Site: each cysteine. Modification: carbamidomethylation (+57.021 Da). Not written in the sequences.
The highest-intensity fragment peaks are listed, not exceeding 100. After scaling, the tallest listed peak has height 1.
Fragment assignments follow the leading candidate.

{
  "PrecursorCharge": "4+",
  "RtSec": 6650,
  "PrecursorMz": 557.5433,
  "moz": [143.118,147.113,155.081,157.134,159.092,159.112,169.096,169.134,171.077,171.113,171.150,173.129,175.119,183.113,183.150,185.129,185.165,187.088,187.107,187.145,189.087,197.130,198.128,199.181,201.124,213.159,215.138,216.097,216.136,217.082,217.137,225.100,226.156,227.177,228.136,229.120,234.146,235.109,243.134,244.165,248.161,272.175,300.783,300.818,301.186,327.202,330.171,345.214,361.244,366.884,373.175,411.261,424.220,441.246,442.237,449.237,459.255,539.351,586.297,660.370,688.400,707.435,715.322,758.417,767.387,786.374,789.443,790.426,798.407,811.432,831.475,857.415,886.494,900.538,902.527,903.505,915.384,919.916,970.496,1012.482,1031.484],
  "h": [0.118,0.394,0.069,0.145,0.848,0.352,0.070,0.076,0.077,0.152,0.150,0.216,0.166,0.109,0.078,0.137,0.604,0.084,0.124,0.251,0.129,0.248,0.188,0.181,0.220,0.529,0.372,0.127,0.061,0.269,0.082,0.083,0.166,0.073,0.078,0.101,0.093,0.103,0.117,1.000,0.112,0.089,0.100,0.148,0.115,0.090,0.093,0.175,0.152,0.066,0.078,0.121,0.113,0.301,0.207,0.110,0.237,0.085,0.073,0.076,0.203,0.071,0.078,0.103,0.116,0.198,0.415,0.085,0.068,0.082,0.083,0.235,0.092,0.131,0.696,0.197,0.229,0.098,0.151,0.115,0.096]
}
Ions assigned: 147.113 = y1 | 173.129 = a2 | 183.113 = b2-H2O | 201.124 = b2 | 216.136 = y2-H2O | 234.146 = y2 | 330.171 = b3 | 442.237 = b8-NH3++ | 449.237 = y4 | 586.297 = y5 | 786.374 = y7 | 857.415 = y8 | 970.496 = y9
Best match: LSEITDLKDELLAAEHSQSK - 90%
Calculated mass: 2226.1380 Da
Precursor error: +2.8 ppm
Cleavages seen: 9 of 19
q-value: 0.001
Source protein: Spectrin alpha chain, erythrocytic 1 (Spta1, D4A678)
Residues: 1981-2000
Species: Rattus norvegicus
Order not fixed by the main ion series: L1-S2, I4-L11, A14-E15, S17-Q18

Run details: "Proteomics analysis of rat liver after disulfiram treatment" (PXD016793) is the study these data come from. Biological source: Rattus norvegicus. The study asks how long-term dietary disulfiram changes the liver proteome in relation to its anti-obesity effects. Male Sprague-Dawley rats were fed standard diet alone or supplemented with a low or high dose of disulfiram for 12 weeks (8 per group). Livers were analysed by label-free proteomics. Experimental condition: strain: Sprague-Dawley; material: liver; treatment: none (standard diet alone); dose: 0 mg/kg body weight; medium: standard diet; time: 12 weeks. Proteolysis: trypsin. Spectra from Q Exactive, fragmentation method HCD.